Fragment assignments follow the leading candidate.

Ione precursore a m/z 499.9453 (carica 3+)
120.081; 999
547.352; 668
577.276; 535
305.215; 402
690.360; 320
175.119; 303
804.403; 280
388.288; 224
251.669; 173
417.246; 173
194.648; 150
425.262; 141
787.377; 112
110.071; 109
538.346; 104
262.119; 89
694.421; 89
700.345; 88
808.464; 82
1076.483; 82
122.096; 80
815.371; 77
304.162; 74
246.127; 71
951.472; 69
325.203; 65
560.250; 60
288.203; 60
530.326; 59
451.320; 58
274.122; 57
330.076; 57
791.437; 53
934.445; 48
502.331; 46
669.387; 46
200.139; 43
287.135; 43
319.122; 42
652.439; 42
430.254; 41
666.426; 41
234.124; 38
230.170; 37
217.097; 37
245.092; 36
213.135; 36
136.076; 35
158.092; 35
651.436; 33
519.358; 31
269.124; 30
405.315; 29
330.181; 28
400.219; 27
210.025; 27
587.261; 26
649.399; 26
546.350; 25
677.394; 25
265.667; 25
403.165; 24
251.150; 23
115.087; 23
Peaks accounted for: {"175.119": "y(1)", "304.162": "y(2)", "417.246": "y(3)", "577.276": "y(4)", "690.360": "y(5)", "804.403": "y(6)", "951.472": "y(7)", "547.352": "b(2)", "694.421": "b(3)", "808.464": "b(4)", "158.092": "y(1)-NH3", "287.135": "y(2)-NH3", "400.219": "y(3)-NH3", "560.250": "y(4)-NH3", "787.377": "y(6)-NH3", "934.445": "y(7)-NH3", "530.326": "b(2)-NH3", "265.667": "b(2)-NH3^2+", "677.394": "b(3)-NH3", "791.437": "b(4)-NH3", "405.315": "a(1)", "519.358": "a(2)", "666.426": "a(3)", "234.124": "int NF-CO", "246.127": "int IC(+57.02)-CO", "262.119": "int NF", "274.122": "int IC(+57.02)", "403.165": "int C(+57.02)LE", "120.081": "F immonium", "305.215": "cleaved tag"}
Putative peptide: K(+304.21)NFNIC(+57.02)LER, 60%; alternatively (+304.21)-KNFNIC(+57.02)LER, 35%
Protein: Rabphilin-3A (Rph3a, P47708); Location: 497-505; Measured neutral mass: 1496.814 Da

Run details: The study's record names Acyrthosiphon pisum and Mus musculus. Proteins were subjected to digestion with trypsin. Spectra were acquired by HCD fragmentation.